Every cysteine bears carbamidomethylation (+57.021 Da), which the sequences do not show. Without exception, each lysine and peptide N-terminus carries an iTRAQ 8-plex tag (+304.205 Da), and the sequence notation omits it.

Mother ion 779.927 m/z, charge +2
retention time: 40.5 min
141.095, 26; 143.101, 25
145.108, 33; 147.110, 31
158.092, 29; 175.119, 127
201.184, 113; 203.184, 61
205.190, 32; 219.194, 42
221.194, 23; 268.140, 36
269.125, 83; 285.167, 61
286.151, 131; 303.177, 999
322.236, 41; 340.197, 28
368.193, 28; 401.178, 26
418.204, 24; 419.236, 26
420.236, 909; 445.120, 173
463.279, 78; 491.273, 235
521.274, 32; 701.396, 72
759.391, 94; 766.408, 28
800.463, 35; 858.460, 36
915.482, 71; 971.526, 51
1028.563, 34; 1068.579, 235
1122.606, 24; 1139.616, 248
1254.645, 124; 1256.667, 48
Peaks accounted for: 175.119 y1 | 303.177 y2 | 418.204 y3 | 701.396 y6 | 800.463 y7 | 971.526 y9 | 1068.579 y10 | 1139.616 y11 | 420.236 b1 | 491.273 b2 | 759.391 b5 | 858.460 b6 | 915.482 b7 | 1028.563 b8 | 1256.667 b10 | 158.092 y1-NH3 | 285.167 y2-H2O | 286.151 y2-NH3 | 401.178 y3-NH3 | 463.279 a2 | 269.125 int(PGN) | 368.193 int(PGNV)
Sequences that fit:
#1 DAPGNVGLLDQR (prob. 99%)
Formula: C59[13C]7H111N20[15N]O22; Explained intensity: 80%; From protein: Carboxylic ester hydrolase (Ache, A0A9K3Y822); Position in protein: 197-208; Precursor neutral mass: 1557.839 Da

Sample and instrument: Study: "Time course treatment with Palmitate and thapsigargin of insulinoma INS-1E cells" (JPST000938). The biological material was derived from Rattus rattus. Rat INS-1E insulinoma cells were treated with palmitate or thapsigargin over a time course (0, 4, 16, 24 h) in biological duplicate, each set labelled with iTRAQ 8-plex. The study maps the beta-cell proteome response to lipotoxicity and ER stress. Experimental condition: material: INS-1E insulinoma cells; strain: INS-1E. Digestion enzyme: trypsin. The instrument was LTQ Orbitrap Velos, and the fragmentation method was HCD.